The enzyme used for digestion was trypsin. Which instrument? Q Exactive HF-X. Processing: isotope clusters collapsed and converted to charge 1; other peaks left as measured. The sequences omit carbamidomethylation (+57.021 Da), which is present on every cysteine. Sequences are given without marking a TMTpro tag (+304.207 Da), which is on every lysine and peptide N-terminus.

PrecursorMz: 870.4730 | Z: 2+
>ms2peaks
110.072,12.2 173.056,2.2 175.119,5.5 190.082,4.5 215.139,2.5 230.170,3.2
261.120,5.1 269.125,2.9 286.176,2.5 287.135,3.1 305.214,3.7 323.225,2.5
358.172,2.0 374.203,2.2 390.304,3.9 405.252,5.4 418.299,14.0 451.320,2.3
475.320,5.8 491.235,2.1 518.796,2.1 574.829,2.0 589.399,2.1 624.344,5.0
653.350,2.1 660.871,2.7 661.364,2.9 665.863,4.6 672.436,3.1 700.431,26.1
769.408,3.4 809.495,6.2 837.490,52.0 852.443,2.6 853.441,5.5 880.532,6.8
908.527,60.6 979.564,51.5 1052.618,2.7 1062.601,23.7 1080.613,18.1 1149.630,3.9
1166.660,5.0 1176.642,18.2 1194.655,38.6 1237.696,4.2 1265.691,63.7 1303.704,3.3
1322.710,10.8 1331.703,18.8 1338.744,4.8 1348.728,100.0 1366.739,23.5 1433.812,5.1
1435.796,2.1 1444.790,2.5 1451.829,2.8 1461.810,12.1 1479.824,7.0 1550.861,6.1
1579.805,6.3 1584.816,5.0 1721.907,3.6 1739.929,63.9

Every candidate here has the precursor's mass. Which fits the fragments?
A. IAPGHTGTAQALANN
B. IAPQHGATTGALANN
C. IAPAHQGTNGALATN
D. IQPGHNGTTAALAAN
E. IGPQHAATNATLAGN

Answer E: IGPQHAATNATLAGN. Tally of matched b and y ions: 1 for A, 4 for B, 6 for C, 3 for D and 15 for E.

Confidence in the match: very strong, 99%
Peak annotations: 110.07 (H immonium), 173.06 (y2-NH3), 190.08 (y2), 215.14 (int(TL)), 261.12 (y3), 269.13 (int(ATN-H2O)), 286.18 (int(ATL)), 287.14 (int(ATN)), 305.21 (intact tag), 358.17 (int(AATN)), 374.20 (y4), 390.30 (a1), 418.30 (b1), 475.32 (b2), 624.34 (b10-H2O++), 672.44 (a4), 700.43 (b4), 809.50 (a5), 837.49 (b5), 880.53 (a6), 908.53 (b6), 979.56 (b7), 1052.62 (a8), 1062.60 (b8-H2O), 1080.61 (b8), 1166.66 (a9), 1176.64 (b9-H2O), 1194.66 (b9), 1237.70 (a10), 1265.69 (b10), 1338.74 (a11), 1348.73 (b11-H2O), 1366.74 (b11), 1451.83 (a12), 1461.81 (b12-H2O), 1479.82 (b12), 1550.86 (b13), 1739.93 (prec)